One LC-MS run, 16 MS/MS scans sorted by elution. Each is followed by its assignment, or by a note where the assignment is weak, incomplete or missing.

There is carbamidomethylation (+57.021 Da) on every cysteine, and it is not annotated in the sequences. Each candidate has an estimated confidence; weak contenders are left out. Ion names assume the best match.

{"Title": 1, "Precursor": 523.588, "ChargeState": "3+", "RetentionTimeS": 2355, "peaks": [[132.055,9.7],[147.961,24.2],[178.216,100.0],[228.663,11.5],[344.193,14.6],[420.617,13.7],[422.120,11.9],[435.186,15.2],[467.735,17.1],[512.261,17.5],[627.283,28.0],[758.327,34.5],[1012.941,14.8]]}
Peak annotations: 344.193 is b2; 435.186 is y7-NH3(2+); 512.261 is y4; 627.283 is y5; 758.327 is y6
Peptide candidates: {"TK[+114.0429]EPIQMDAEHR": "fairly high"}
From protein: HAUS augmin-like complex subunit 6 (HAUS6, Q7Z4H7) | Precursor neutral mass: 1567.742 Da | Residues whose order the peaks leave open: T1-K2, E3-Q6, A9-R12

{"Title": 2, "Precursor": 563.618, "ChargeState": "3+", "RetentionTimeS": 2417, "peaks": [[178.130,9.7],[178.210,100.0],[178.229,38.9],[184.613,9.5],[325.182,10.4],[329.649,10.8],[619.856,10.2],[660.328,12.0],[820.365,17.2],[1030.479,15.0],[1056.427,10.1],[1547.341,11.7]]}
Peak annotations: 660.328 is y6; 820.365 is y7
Peptide candidates: {"K[+114.0429]SPNLSKCGEELGR": "very low", "KSPNLSK[+114.0429]CGEELGR": "very low"}
Positional isomers that this scan does not fully resolve.
Precursor neutral mass: 1687.832 Da

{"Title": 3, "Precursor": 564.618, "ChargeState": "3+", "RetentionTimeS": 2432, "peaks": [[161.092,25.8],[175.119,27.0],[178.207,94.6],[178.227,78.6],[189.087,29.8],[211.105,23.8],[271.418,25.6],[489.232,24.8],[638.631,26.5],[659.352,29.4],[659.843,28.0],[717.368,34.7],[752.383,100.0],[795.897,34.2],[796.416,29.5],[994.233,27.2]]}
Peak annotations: 161.092 is a2; 175.119 is y1; 189.087 is b2; 659.352 is y10(2+); 752.383 is y12(2+); 795.897 is y13(2+)
Peptide candidates: {"TSADGNEK[+114.0429]KIEMVR": "low", "TSADGNEKK[+114.0429]IEMVR": "very low"}
Positional isomers that this scan does not fully resolve.
From protein: 14-3-3 protein gamma (YWHAG, P61981) | Precursor neutral mass: 1690.832 Da

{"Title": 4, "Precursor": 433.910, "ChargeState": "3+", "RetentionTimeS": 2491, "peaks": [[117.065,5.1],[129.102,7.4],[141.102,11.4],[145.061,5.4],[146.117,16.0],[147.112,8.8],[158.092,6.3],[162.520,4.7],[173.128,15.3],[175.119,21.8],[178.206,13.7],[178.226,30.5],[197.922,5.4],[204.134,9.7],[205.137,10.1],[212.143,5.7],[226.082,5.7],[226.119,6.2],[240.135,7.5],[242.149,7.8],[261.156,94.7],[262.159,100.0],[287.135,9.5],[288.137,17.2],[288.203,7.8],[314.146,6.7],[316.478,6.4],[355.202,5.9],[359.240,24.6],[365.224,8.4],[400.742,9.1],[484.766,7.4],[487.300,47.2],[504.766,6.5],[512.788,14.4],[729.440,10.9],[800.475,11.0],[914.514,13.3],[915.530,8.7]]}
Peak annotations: 117.065 is a2; 145.061 is b2; 158.092 is y1-NH3; 175.119 is y1; 240.135 is b3-H2O; 288.203 is y2; 314.146 is int. QNA; 359.240 is y3; 365.224 is y5(2+); 400.742 is y6(2+); 487.300 is y4; 729.440 is y5; 800.475 is y6; 914.514 is y7
Peptide candidates: {"GSIQNAK[+114.0429]QALR": "high"}
Precursor neutral mass: 1298.708 Da | Residues whose order the peaks leave open: G1-S2, I3-Q4

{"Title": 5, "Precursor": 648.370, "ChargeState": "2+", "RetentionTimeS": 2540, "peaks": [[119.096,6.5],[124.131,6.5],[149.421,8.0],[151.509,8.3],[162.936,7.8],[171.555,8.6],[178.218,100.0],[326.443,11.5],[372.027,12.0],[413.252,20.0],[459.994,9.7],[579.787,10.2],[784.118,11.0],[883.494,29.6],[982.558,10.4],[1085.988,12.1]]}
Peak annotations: 413.252 is b3; 883.494 is y8; 982.558 is y9
Peptide candidates: {"K[+114.0429]AVPVESPVQK": "low"}
Precursor neutral mass: 1294.725 Da

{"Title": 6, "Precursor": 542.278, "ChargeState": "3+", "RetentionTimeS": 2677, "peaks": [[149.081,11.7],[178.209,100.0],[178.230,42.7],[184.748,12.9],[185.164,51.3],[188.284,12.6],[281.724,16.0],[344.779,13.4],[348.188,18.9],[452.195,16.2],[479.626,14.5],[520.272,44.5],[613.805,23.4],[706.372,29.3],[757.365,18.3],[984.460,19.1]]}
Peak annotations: 185.164 is a2; 348.188 is y3; 520.272 is y5; 613.805 is y10(2+); 706.372 is y7; 984.460 is y9
Peptide candidates: {"IVADK[+114.0429]DYSVTANSK": "fairly high"}
From protein: L-lactate dehydrogenase B chain (LDHB, P07195) | Precursor neutral mass: 1623.812 Da | Residues whose order the peaks leave open: I1-D4, D6-Y7, S8-V9, T10-A11, N12-K14

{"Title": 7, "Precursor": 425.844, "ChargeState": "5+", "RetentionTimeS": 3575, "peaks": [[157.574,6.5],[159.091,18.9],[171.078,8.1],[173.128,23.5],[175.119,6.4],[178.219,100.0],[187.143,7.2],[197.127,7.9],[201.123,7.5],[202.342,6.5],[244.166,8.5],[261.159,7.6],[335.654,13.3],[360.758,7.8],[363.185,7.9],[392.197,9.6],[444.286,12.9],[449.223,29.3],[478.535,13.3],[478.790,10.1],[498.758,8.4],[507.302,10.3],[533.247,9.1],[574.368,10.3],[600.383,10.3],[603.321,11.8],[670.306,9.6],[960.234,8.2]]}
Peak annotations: 335.654 is b5(2+); 392.197 is b6(2+); 444.286 is y7(2+); 449.223 is b7(2+); 498.758 is b8(2+); 533.247 is b4; 574.368 is y4; 670.306 is b5
Peptide candidates: {"RDFNHINVELSLLGK[+114.0429]KK": "low", "RDFNHINVELSLLGKK[+114.0429]K": "low"}
Positional isomers that this scan does not fully resolve.
From protein: Large ribosomal subunit protein uL6 (RPL9, P32969) | Precursor neutral mass: 2124.184 Da

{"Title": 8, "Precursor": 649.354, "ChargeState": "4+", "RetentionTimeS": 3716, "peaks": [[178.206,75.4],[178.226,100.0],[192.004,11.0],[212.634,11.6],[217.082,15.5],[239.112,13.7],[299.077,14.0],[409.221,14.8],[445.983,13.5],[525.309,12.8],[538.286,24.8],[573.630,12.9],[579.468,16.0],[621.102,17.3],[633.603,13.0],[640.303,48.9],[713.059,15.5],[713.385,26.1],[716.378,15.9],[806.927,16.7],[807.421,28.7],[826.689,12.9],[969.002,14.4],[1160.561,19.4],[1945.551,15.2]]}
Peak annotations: 217.082 is b2; 409.221 is y3; 538.286 is y13(3+); 713.059 is y18(3+); 716.378 is y6; 806.927 is y13(2+); 807.421 is b21(3+)
Peptide candidates: {"SELKPGELKPLSK[+114.0429]EDLGLHAYR": "fairly high"}
From protein: Protein sprouty homolog 2 (SPRY2, O43597) | Precursor neutral mass: 2593.387 Da | Residues whose order the peaks leave open: S1-E2, L3-K4, P5-K9, P10-L16, G17-H19, A20-Y21

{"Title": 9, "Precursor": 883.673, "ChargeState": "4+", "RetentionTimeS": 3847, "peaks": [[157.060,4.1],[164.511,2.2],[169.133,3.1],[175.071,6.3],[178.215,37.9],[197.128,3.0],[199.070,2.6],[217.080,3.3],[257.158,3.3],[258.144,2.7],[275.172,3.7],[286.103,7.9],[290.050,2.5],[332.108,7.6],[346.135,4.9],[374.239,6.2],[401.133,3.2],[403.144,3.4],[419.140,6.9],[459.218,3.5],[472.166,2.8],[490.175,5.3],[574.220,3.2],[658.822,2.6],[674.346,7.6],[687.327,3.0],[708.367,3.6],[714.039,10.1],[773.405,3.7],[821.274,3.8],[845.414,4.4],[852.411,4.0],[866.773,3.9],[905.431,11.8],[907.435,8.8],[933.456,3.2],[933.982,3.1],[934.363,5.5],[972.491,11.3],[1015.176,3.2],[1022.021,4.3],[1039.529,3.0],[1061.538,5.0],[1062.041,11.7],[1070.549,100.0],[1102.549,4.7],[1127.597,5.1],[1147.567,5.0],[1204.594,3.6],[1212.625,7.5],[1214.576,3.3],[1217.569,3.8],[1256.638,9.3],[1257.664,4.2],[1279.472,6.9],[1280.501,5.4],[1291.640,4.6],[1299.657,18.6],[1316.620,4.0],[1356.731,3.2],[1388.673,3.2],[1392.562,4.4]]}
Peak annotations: 157.060 is b2-H2O; 169.133 is int. PV-CO; 175.071 is b2; 197.128 is int. PV; 199.070 is int. SE-H2O; 217.080 is int. SE; 257.158 is y2-H2O; 258.144 is y2-NH3; 275.172 is y2; 286.103 is b3-H2O; 332.108 is int. SED; 346.135 is int. SSGN; 374.239 is y3; 401.133 is b4-H2O; 403.144 is int. SEDA; 419.140 is b4; 472.166 is b5-H2O; 490.175 is b5; 674.346 is y6; 714.039 is y18(3+); 773.405 is y7; 821.274 is b8; 866.773 is y23(3+); 907.435 is y15-NH3(2+); 934.363 is b9; 972.491 is y16(2+); 1022.021 is y17(2+); 1061.538 is y18-H2O(2+); 1062.041 is y18-NH3(2+); 1070.549 is y18(2+); 1102.549 is y10; 1212.625 is y21(2+); 1217.569 is y11; 1279.472 is b13; 1299.657 is y23(2+); 1392.562 is b14
Peptide candidates: {"SSEDATDDISSGNIPVLQKDK[+114.0429]DNTNVNADVQK": "low", "SSEDATDDISSGNIPVLQK[+114.0429]DKDNTNVNADVQK": "low"}
Positional isomers that this scan does not fully resolve.
From protein: E3 ubiquitin-protein ligase MIB1 (MIB1, Q86YT6) | Precursor neutral mass: 3530.663 Da

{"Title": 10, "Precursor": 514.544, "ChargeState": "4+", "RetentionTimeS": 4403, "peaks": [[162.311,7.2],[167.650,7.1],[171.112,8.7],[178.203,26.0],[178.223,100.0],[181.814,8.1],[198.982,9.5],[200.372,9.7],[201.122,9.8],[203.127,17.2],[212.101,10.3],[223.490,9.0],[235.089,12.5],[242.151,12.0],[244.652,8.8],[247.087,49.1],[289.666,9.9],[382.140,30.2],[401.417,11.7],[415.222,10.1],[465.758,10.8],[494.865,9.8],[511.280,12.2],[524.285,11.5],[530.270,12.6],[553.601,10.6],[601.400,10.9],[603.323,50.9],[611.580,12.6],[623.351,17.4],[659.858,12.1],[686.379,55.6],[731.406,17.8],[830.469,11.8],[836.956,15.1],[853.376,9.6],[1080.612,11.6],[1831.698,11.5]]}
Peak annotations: 686.379 is y12(2+); 731.406 is y6; 830.469 is y7; 836.956 is y15(2+); 1080.612 is y9
Peptide candidates: {"VLGLAMVPGHHIVSIEVQR": "fairly high"}
From protein: N-alpha-acetyltransferase 38, NatC auxiliary subunit (NAA38, Q9BRA0) | Precursor neutral mass: 2054.147 Da | Residues whose order the peaks leave open: V1-L4, A5-V7, P8-H10, H11-I12, S14-R19

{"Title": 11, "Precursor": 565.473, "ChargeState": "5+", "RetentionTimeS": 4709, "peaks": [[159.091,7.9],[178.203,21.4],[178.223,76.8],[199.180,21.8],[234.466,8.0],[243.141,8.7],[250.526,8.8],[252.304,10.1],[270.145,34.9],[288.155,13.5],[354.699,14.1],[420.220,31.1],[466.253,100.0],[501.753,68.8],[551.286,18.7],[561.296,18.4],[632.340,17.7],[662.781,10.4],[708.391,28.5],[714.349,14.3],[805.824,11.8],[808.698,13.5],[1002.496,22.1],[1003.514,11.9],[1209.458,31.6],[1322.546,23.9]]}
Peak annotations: 159.091 is Imm-W; 270.145 is b3-H2O; 288.155 is b3; 354.699 is y5(2+); 420.220 is y6(2+); 466.253 is y4; 501.753 is y7(2+); 551.286 is y8(2+); 708.391 is y5; 1002.496 is y7
Peptide candidates: {"SSLLGSGDWHQYYDIVYMK[+114.0429]PHGR": "fairly high"}
From protein: E3 ubiquitin-protein ligase RNF213 (RNF213, Q63HN8) | Precursor neutral mass: 2822.329 Da | Residues whose order the peaks leave open: S1-L3, L4-I15, P20-R23

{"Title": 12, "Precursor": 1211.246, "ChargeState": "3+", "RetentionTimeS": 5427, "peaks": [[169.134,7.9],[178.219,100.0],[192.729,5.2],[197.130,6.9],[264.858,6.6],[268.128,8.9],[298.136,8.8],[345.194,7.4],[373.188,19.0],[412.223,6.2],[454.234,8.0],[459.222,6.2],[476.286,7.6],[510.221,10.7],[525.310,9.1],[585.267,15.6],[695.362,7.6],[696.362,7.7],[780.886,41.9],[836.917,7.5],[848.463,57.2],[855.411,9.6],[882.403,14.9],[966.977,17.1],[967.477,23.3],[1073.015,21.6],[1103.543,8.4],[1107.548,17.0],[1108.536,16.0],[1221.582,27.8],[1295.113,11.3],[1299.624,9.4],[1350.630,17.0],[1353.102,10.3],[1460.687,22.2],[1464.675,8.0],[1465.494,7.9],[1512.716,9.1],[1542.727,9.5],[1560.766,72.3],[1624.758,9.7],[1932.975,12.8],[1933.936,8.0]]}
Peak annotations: 169.134 is int. PV-CO; 197.130 is int. PV; 268.128 is b3-H2O; 373.188 is int. PFQ; 454.234 is b5-H2O; 476.286 is y3; 510.221 is int. PEAPD; 585.267 is int. PDPFQ; 696.362 is b7-NH3; 780.886 is y14(2+); 848.463 is y6; 966.977 is y17(2+); 967.477 is y17(2+) iso1; 1073.015 is y19(2+); 1107.548 is y9; 1108.536 is y20(2+); 1221.582 is y22(2+); 1295.113 is y23(2+); 1350.630 is y12; 1560.766 is y14
Peptide candidates: {"STPVSQLGSADFPEAPDPFQPLGADSGDPFQSKK[+114.0429]": "low", "STPVSQLGSADFPEAPDPFQPLGADSGDPFQSK[+114.0429]K": "low"}
Positional isomers that this scan does not fully resolve.
From protein: Epidermal growth factor receptor substrate 15-like 1 (EPS15L1, Q9UBC2) | Precursor neutral mass: 3630.716 Da

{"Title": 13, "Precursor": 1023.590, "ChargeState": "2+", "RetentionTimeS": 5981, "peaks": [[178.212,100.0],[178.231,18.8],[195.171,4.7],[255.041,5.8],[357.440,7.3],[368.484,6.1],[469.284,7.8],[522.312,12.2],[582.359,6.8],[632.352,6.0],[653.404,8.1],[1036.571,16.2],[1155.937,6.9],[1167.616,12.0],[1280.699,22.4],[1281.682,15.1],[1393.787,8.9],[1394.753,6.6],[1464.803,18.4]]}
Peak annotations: 469.284 is b4; 522.312 is y4; 582.359 is b5; 653.404 is b6; 1036.571 is y9; 1167.616 is y10; 1280.699 is y11; 1281.682 is b12-NH3; 1393.787 is y12; 1394.753 is b13-NH3; 1464.803 is y13
Peptide candidates: {"IVQQIAILMGCAILPHLR": "fairly high"}
From protein: Splicing factor 3B subunit 1 (SF3B1, O75533) | Precursor neutral mass: 2045.165 Da | Residues whose order the peaks leave open: I1-Q4, G10-L14, P15-R18

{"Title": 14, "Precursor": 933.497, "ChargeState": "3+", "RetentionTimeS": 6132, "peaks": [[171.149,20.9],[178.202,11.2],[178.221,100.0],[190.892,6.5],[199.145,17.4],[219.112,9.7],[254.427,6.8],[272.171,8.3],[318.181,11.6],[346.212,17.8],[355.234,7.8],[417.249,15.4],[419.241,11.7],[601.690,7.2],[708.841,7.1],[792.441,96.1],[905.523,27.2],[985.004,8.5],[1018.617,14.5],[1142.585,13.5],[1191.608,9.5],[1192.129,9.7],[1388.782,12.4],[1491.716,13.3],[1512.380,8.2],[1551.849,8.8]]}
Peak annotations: 171.149 is a2; 199.145 is b2; 219.112 is int. FA; 272.171 is y2; 318.181 is int. VFA; 346.212 is b3; 417.249 is b4; 419.241 is y3; 792.441 is y6; 905.523 is y7; 1018.617 is y8; 1191.608 is y19(2+); 1388.782 is y10; 1551.849 is y11
Peptide candidates: {"VVFAVSDLEEGTYQK[+114.0429]LLPLYFPR": "fairly high"}
From protein: Ganglioside-induced differentiation-associated protein 2 (GDAP2, Q9NXN4) | Precursor neutral mass: 2797.469 Da | Residues whose order the peaks leave open: V5-T12, Q14-K15, P18-Y20, P22-R23

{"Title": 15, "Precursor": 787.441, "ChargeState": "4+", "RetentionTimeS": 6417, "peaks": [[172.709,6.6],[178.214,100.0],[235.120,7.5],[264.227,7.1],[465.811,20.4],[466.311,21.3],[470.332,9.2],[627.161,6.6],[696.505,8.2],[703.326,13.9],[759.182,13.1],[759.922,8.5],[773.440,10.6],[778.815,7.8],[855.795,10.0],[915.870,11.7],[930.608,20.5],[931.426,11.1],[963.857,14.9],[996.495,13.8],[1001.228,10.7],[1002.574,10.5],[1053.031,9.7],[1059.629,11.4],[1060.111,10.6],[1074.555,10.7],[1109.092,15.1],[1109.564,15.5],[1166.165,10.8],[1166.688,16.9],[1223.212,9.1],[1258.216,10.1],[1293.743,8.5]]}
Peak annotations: 465.811 is y8(2+); 466.311 is y8(2+) iso1; 470.332 is y4; 696.505 is y6; 703.326 is b6; 930.608 is y8; 931.426 is b8; 1002.574 is y17(2+); 1109.092 is b19(2+); 1166.165 is y20(2+); 1258.216 is y22(2+); 1293.743 is y23(2+)
Peptide candidates: {"K[+114.0429]CSAAALDVLANVYRDELLPHILPLLK": "fairly high"}
From protein: Transportin-1 (TNPO1, Q92973) | Precursor neutral mass: 3145.735 Da | Residues whose order the peaks leave open: K1-A4, V9-L10, A11-L19, P20-H21, P24-K27

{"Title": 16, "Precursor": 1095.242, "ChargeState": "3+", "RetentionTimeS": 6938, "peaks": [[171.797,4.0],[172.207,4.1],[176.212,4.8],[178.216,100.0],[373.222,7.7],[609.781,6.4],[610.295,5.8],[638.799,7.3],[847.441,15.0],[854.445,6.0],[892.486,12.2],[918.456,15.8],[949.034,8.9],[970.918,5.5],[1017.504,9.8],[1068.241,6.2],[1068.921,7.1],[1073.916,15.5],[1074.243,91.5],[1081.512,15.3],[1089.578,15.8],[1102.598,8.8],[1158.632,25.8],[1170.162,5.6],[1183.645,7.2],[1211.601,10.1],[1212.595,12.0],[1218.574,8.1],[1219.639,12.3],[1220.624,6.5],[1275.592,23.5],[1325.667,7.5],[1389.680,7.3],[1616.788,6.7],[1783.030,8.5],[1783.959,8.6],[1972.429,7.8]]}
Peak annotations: 373.222 is y3; 609.781 is y10(2+); 847.441 is b7; 854.445 is y8-CH4SO; 918.456 is y8; 1073.916 is precursor-CH4SO(3+); 1081.512 is y9; 1089.578 is precursor-NH3(3+); 1158.632 is b10; 1183.645 is b20(2+); 1211.601 is y11-CH4SO; 1212.595 is y11-CH4SO iso1; 1218.574 is y10; 1275.592 is y11; 1616.788 is y14
Peptide candidates: {"IRFPGFEPLTPWILDLLGHYAVM[+15.9949]NNPTR": "fairly high"}
From protein: Interleukin enhancer-binding factor 2 (ILF2, Q12905) | Precursor neutral mass: 3282.704 Da | Residues whose order the peaks leave open: I1-E7, P8-T10, P11-L14, D15-L17, A21-N25, P26-R28

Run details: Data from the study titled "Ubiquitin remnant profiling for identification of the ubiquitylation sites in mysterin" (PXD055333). The sample comes from Homo sapiens. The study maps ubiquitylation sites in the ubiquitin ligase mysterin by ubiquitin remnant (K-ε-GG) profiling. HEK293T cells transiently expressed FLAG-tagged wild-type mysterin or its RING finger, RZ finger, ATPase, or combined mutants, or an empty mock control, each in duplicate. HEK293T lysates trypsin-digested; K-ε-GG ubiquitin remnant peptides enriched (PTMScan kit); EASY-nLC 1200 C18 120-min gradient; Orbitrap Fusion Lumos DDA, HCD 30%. Conditions of this sample: strain: HEK293T; material: cells; genotype: mysterin RING finger and RZ finger mutant (H4014N/H4509A) overexpression; extract: K-ε-GG ubiquitin remnant peptide enrichment. The digestion used trypsin. Instrument: Orbitrap Fusion Lumos, HCD.